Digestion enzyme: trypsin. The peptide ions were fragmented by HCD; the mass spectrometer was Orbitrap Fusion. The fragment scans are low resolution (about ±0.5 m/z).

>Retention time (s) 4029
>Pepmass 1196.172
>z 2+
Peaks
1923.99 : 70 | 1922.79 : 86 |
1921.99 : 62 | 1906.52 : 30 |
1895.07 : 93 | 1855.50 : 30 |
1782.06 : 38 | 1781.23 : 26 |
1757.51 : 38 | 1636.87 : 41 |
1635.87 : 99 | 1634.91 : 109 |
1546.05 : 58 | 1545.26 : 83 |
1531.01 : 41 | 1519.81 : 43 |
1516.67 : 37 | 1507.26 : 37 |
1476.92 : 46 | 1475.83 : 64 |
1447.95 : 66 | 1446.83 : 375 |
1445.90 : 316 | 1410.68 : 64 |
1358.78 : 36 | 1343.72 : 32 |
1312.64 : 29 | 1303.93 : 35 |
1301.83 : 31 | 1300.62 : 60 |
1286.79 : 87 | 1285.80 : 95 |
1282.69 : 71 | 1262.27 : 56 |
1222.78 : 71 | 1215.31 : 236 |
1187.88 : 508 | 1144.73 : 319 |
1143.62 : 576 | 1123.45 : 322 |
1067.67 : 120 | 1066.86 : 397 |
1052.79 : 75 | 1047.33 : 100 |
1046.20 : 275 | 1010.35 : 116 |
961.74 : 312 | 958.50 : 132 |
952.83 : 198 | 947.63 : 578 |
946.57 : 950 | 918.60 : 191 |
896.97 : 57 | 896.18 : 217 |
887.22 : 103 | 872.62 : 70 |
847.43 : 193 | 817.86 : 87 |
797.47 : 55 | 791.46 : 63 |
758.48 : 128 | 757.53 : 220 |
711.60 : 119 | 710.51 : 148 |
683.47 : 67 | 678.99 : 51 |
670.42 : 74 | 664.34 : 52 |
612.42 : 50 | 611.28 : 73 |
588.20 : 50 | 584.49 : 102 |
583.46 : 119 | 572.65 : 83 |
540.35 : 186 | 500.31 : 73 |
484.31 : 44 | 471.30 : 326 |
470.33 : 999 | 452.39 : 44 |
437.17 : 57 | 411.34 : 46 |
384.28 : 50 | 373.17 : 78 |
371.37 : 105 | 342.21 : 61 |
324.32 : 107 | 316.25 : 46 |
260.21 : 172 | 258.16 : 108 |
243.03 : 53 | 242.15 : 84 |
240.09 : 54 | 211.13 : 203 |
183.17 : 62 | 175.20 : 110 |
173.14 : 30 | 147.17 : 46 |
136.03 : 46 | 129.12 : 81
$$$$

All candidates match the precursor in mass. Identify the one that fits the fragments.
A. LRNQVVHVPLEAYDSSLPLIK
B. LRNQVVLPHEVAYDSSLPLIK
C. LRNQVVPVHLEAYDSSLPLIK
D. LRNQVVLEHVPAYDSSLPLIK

A

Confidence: 99%
Peak identities:
470.33  y4
946.57  b8
947.63  b8 isotope
1066.86  b19++
471.30  y4 isotope
1123.45  b20++
1445.90  y13
961.74  b17++
757.53  y7
847.43  b7
918.60  a8
260.21  y2
710.51  b6
758.48  y7 isotope
583.46  y5
1634.91  b14
1635.87  b14 isotope
1285.80  b11
1286.79  b11 isotope
817.86  b14++
1922.79  b17 isotope
242.15  y2-H2O or a2
129.12  y1-H2O
373.17  y3
670.42  y6
611.28  b5
872.62  y8
1921.99  b17
384.28  b3
136.03  imm Y
147.17  y1
484.31  a4
452.39  y4-H2O
1519.81  b13